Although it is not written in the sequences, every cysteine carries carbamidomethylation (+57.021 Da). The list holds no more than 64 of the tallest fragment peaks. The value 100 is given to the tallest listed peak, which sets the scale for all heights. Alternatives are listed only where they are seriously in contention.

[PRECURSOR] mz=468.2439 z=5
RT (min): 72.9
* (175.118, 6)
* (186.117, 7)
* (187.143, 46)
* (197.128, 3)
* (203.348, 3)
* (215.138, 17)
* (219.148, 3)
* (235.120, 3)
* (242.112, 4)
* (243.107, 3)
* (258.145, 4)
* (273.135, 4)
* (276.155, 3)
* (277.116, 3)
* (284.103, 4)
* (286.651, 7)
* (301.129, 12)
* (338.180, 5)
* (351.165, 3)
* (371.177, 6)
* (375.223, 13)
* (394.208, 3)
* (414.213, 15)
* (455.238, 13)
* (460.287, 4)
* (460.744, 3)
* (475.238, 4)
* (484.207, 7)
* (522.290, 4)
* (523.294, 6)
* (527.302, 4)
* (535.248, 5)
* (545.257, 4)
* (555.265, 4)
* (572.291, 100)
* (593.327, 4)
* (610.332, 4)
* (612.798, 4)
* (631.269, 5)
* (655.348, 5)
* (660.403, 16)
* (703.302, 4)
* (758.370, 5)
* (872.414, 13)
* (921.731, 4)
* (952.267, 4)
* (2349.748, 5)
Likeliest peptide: TLSPGNQLYHLIQNWPHYR
Match confidence: 90%
Elemental formula: C108H157N31O28
Theoretical neutral mass: 2336.1814 Da
Precursor error: +0.7 ppm
Share of listed intensity explained: 66%
Backbone bonds with an ion: 8 of 18
Residues the ladder does not order: T1-L2, S3-Y9, H10-Q13
Identified fragments:
572.291  y4
187.143  a2
215.138  b2
414.213  internal LYH
455.238  y10+++
872.414  y6
301.129  internal YH
286.651  y4++
175.118  y1
371.177  y5-NH3++
758.370  y5
338.180  y2
475.238  y3
273.135  internal YH-CO
242.112  internal SPG
555.265  y4-NH3
235.120  internal PH
243.107  internal NQ
197.128  b2-H2O

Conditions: Organism(s): Homo sapiens. The sample: material: urine; method: MStern blot, Q Exactive, 75 min gradient, DDA. Enzyme: trypsin. For these spectra the fragmentation method was HCD.